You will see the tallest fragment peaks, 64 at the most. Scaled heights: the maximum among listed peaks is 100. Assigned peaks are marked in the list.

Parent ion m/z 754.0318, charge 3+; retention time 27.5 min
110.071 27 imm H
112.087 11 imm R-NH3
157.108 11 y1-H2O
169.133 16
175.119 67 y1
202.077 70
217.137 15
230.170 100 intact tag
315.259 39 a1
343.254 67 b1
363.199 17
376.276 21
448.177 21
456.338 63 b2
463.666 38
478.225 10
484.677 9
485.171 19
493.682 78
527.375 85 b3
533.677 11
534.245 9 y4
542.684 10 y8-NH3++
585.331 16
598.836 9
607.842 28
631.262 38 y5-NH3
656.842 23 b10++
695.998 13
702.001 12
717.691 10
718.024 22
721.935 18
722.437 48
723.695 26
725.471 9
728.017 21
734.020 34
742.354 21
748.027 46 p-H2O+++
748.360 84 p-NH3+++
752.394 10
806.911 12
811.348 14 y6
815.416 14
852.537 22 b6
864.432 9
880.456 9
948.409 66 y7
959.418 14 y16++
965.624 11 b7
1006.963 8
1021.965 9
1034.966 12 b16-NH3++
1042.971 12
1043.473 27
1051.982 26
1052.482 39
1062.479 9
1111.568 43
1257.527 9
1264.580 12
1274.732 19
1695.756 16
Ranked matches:
- [TMT6plex]-ILAPEVIGHDHYNC[Carbamidomethyl]AQR and a calcium ion in place of two protons (+37.947 Da), position not fixed by the fragments [0.90]
From protein: ATP synthase subunit beta (atpD, A0A1Z3W0T5) | Position in protein: 381-397 | Neutral mass: 2259.074 Da

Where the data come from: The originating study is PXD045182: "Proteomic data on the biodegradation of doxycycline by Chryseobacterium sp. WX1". Biological source: Chryseobacterium sp. P567. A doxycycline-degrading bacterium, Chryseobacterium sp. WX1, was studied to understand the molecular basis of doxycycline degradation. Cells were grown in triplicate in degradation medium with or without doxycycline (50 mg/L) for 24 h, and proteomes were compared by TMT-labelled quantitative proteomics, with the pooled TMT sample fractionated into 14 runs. Recorded for this sample: strain: WX1; material: cells; time: 24 h; medium: doxycycline degradation medium. Proteins were digested with trypsin. The fragmentation method was HCD, and the measurements were made on Orbitrap Exploris 480.